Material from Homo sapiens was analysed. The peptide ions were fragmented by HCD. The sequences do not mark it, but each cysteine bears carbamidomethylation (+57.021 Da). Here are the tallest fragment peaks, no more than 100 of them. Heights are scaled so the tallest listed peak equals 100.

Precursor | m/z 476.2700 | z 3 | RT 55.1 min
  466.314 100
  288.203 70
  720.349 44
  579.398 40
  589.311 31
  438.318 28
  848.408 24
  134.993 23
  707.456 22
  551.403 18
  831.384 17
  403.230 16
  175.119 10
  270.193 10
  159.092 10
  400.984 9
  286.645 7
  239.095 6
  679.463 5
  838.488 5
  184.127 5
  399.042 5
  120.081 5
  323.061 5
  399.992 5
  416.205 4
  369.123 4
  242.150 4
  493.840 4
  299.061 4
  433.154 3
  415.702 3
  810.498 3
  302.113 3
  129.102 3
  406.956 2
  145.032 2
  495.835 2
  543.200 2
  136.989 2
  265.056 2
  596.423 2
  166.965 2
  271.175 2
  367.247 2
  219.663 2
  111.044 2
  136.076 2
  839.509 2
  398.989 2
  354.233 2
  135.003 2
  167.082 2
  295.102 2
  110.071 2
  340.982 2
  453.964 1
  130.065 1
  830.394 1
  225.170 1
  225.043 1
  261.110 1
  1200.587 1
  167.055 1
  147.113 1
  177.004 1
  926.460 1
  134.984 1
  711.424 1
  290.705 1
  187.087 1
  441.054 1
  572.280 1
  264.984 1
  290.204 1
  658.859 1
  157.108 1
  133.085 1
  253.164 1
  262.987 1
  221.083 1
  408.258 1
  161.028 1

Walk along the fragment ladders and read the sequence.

The precursor is at m/z 476.2700, its charge is 3+, and its neutral mass is 1425.788 Da.

y series from the C-terminal end, starting value H2O + H+ (19.018):
y1 175.119: +156.101 = R
y2 288.203: +113.084 = L/I
y3 403.230: +115.027 = D
y4 589.311: +186.081 = W
y5 720.349: +131.038 = M
y6 848.408: +128.059 = Q
Intact peptide (MH+) less the final y ion: 578.39 = a stretch that the mass alone does not identify

Starting from a proton (1.007), the b series reads from the N-terminus:
b2 270.193: +269.186 = a gap, perhaps L/I + R
b3 367.247: +97.054 = P
b4 466.314: +99.067 = V
b5 579.398: +113.084 = L/I
b6 707.456: +128.058 = Q

The steps fix {269.186}PVLQMWDLR, where a mass stands for residues that they leave open. Any L could be I.

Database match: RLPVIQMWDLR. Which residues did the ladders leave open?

Gap 269.186 -> RL (269.185)
Its calculated mass is 1425.791 Da, and the precursor gives 1425.788.

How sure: 0.99
Fragment matches: y1 at 175.119; y2 at 288.203; y3 at 403.230; y4 at 589.311; y5 at 720.349; y6 at 848.408; b2 at 270.193; b3 at 367.247; b3²⁺ at 184.127; b4 at 466.314; b5 at 579.398; b5²⁺ at 290.204; b6 at 707.456; b6²⁺ at 354.233; y1-H2O at 157.108; y2-NH3 at 271.175; y4-NH3 at 572.280; y4-NH3²⁺ at 286.645; y6-H2O at 830.394; y6-NH3 at 831.384; y6-H2O²⁺ at 415.702; b2-NH3 at 253.164; a4 at 438.318; a5 at 551.403; a6 at 679.463; internal IQ at 242.150; internal WD at 302.113; internal MWD at 433.154; imm(W) at 159.092